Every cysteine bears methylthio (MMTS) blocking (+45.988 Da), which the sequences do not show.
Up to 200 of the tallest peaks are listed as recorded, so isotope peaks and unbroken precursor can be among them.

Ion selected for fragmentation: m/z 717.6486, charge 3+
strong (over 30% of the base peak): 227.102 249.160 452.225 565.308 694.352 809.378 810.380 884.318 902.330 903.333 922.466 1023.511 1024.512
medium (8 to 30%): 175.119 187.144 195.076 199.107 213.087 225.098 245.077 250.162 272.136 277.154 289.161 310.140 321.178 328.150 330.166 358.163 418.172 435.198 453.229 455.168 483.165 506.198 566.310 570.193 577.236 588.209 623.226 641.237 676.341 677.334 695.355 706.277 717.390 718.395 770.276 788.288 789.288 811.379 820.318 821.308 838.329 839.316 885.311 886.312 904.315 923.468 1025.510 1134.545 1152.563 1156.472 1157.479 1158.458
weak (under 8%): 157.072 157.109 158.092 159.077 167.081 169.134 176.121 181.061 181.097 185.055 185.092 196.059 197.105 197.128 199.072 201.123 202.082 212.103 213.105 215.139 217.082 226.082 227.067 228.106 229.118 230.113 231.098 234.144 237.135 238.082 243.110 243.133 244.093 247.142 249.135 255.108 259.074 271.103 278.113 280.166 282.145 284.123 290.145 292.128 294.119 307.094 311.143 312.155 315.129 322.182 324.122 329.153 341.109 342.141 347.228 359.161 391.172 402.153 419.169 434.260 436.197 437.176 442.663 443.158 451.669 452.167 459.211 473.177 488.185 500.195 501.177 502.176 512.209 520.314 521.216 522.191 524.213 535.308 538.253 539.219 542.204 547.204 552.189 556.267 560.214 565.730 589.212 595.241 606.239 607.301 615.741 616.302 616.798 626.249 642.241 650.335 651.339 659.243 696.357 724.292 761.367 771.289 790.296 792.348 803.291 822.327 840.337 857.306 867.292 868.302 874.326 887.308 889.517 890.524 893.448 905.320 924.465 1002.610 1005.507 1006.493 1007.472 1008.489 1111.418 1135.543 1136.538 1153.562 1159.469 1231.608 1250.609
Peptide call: EM(ox)SHSAENPETLDEIYNR
How sure: confident
Modified residues: oxidation on M2 | Calculated monoisotopic mass: 2149.9222 Da | Intensity explained: 74% | Backbone bonds with an ion: 14 of 17 | From protein: Serine-protein kinase ATM (ATM, Q13315) | Species: Homo sapiens | Neutral mass: 2149.924 Da
Labelled peaks: 175.119 = y1, 289.161 = y2, 452.225 = y3, 565.308 = y4, 694.352 = y5, 809.378 = y6, 922.466 = y7, 1023.511 = y8, 501.177 = b4, 588.209 = b5, 659.243 = b6, 788.288 = b7, 902.330 = b8, 451.669 = b8++, 500.195 = b9++, 157.109 = y1-H2O, 158.092 = y1-NH3, 272.136 = y2-NH3, 435.198 = y3-NH3, 676.341 = y5-H2O, 792.348 = y6-NH3, 1005.507 = y8-H2O, 1006.493 = y8-NH3, 1134.545 = y9-H2O, 616.302 = y10-H2O++, 213.087 = b2-CH4SO, 259.074 = b2-H2O, 437.176 = b4-CH4SO, 483.165 = b4-H2O, 524.213 = b5-CH4SO, 570.193 = b5-H2O, 641.237 = b6-H2O, 724.292 = b7-CH4SO, 770.276 = b7-H2O, 838.329 = b8-CH4SO, 884.318 = b8-H2O, 885.311 = b8-NH3, 442.663 = b8-H2O++, 443.158 = b8-NH3++, 606.239 = b11-H2O++, 560.214 = a5, 159.077 = int(SA), 187.144 = int(TL-CO), 197.105 = int(SH-CO), 197.128 = int(TL-H2O), 199.107 = int(PE-CO), 201.123 = int(LD-CO), 212.103 = int(NP), 215.139 = int(TL), 217.082 = int(DE-CO), 225.098 = int(SH), 226.082 = int(EN-H2O), 227.067 = int(DE-H2O), 227.102 = int(PE), 229.118 = int(LD), 231.098 = int(ET), 243.133 = int(EI), 244.093 = int(EN), 245.077 = int(DE), 249.160 = int(IY-CO), 277.154 = int(IY), 278.113 = int(YN), 310.140 = int(PET-H2O), 312.155 = int(TLD-H2O), 315.129 = int(AEN), 328.150 = int(PET), 330.166 = int(TLD), 358.163 = int(LDE), 459.211 = int(ETLD), 176.121 = y1 isotope, 228.106 = int(PE) isotope, 250.162 = int(IY-CO) isotope, 311.143 = int(PET-H2O) isotope, 329.153 = int(PET) isotope, 436.197 = y3-NH3 isotope, 452.167 = b8++ isotope, 453.229 = y3 isotope, 502.176 = b4 isotope, 566.310 = y4 isotope, 589.212 = b5 isotope, 616.798 = y10-H2O++ isotope, 642.241 = b6-H2O isotope, 695.355 = y5 isotope, 696.357 = y5 2nd isotope, 789.288 = b7 isotope, 790.296 = b7 2nd isotope, 810.380 = y6 isotope, 811.379 = y6 2nd isotope, 886.312 = b8-NH3 isotope, 887.308 = b8-NH3 2nd isotope, 903.333 = b8 isotope, 923.468 = y7 isotope, 924.465 = y7 2nd isotope, 1024.512 = y8 isotope, 1025.510 = y8 2nd isotope, 1135.543 = y9-H2O isotope, 1136.538 = y9-H2O 2nd isotope

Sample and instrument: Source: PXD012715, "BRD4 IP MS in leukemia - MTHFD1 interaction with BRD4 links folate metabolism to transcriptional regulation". Sample species: Homo sapiens. Conditions of this sample: strain: MV4-11; material: nuclear extract of leukemia cells; treatment: anti-BRD4 pull-down; extract: BRD4 immunopurification, on-bead digest. The peptides result from digestion with trypsin. These are HCD spectra acquired on Q Exactive.